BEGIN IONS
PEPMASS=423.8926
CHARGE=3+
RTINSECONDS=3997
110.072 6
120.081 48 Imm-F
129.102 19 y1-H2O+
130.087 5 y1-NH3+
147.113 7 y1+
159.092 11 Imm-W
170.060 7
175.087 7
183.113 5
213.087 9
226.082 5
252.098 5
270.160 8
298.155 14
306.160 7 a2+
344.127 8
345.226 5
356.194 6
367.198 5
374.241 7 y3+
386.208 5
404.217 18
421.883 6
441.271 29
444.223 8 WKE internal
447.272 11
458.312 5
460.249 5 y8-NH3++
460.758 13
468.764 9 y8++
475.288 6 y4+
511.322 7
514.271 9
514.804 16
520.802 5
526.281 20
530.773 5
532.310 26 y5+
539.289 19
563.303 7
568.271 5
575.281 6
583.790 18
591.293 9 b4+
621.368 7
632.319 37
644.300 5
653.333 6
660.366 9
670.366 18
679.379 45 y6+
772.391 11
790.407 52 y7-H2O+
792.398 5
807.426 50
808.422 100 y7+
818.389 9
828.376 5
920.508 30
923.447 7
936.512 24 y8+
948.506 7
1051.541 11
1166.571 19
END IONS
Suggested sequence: FWKEFGTNIK [high, 99%]
Modifications: none; Monoisotopic mass: 1268.6554 Da; Mass error: +0.5 ppm; Matched intensity: 42%; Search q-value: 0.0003; Specificity: one end was not made by the enzyme

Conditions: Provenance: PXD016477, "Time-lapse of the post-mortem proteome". Species sampled: Mus musculus. The sample: strain: CBB6F1; material: mandible (dentary); genotype: wild type; treatment: post-mortem at 21 °C; time: 24 h post-mortem. Proteolysis: trypsin. Instrument | Q Exactive.